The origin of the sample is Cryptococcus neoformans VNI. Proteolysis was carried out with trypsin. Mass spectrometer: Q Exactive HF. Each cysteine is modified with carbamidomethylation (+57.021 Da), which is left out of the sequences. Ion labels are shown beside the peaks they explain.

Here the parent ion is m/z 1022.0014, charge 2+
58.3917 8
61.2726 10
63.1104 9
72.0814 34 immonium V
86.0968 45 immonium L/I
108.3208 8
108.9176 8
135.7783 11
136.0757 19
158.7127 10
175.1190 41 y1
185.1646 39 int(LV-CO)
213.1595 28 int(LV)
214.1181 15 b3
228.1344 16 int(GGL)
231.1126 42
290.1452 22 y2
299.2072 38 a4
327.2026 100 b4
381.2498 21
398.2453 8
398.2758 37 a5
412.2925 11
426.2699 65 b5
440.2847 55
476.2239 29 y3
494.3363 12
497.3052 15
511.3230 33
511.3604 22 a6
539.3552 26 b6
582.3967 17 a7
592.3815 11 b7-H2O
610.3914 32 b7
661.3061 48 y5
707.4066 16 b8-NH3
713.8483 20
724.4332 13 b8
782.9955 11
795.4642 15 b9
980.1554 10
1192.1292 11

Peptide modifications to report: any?
Nope.

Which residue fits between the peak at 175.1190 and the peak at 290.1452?
Observed 115.0262, residue mass 115.0269, matched to aspartate (D).

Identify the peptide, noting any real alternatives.
VGGLVLANACGPCIGQWDR (confidence 99%)

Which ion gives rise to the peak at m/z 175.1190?
m/z 175.1190 is labelled y1, which refers to the last residue (R), charge 1+.

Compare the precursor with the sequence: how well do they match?
The calculated m/z is 1021.9986, so the error is +2.8 ppm.

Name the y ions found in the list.
y1, y2, y3 and y5.